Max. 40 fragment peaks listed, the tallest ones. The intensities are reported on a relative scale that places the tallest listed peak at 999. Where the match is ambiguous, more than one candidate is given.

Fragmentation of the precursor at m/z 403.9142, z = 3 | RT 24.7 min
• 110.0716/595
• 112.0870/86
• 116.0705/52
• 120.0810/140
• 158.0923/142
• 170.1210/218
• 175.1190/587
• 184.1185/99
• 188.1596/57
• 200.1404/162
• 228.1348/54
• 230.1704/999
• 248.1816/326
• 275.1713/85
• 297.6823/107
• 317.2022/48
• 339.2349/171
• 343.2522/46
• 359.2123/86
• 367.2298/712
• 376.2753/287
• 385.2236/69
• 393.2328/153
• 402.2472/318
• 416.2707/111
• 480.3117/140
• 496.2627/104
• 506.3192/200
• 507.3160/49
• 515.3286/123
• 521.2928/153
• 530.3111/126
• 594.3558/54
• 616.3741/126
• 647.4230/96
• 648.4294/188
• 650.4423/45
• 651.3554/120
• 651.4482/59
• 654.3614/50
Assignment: (+229.16)-HLNTINIR
Match confidence: very strong
Not ruled out: nothing close
Modifications: a TMT 6/10/11-plex tag on the N-terminus; Mass error: +1.3 ppm; Bonds covered: 6 of 7; Source protein: WASH complex subunit 4 (WASHC4, Q2M389); Location: 814-821; Organism: Homo sapiens; Neutral mass: 1208.721 Da; Residues whose order the peaks leave open: N6-I7
Ion assignments: 110.0716 [immonium H], 112.0870 [immonium R-NH3], 158.0923 [y1-NH3], 175.1190 [y1], 184.1185 [b1^2+], 200.1404 [internal LN-CO], 228.1348 [internal LN], 230.1704 [cleaved tag], 297.6823 [b3^2+], 339.2349 [a1], 367.2298 [b1], 385.2236 [y3-NH3], 402.2472 [y3], 480.3117 [b2], 515.3286 [y4], 594.3558 [b3], 616.3741 [y5]

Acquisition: The biological material was derived from Homo sapiens. The sample: run type: fraction series; material: synovial tissue; mixed groups: rheumatoid arthritis pools and osteoarthritis pools; extract: high pH reversed-phase peptide fraction. The digesting enzyme was trypsin. Fragment spectra were generated by HCD and measured on Q Exactive.